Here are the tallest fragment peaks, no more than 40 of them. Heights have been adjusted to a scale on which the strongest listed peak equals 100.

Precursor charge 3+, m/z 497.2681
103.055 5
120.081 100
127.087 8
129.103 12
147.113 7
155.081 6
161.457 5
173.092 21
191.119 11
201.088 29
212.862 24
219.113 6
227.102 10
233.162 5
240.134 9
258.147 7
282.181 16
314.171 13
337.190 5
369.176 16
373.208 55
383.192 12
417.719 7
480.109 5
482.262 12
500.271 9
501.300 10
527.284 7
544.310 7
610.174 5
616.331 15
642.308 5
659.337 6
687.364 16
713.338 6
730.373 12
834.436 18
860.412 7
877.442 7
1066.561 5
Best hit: AELSVIFADK(+43.01)PEK (fairly confident)
Molecular formula: C67H108N16O22 | Theoretical neutral mass: 1488.7824 Da | Explained intensity: 66% | Bond coverage: 9 of 12 | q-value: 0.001 | Species: Mus musculus | Order not fixed by the main ion series: A1-E2, S4-V5, P11-E12
Labelled peaks: 147.11: y1; 373.21: y3; 544.31: y4; 659.34: y5; 730.37: y6; 877.44: y7; 201.09: b2; 314.17: b3; 500.27: b5; 129.10: y1-H2O; 258.15: y2-H2O; 527.28: y4-NH3; 642.31: y5-NH3; 860.41: y7-NH3; 383.19: b4-H2O; 482.26: b5-H2O; 173.09: a2; 191.12: internal FA-CO; 219.11: internal FA; 227.10: internal PE; 120.08: F immonium

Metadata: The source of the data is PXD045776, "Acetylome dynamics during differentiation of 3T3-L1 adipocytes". This sample is of Mus musculus origin. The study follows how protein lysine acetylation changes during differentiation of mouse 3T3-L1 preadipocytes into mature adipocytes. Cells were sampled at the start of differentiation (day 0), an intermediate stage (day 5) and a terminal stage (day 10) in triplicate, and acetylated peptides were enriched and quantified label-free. The peptides result from digestion with trypsin. Spectra from Q Exactive HF.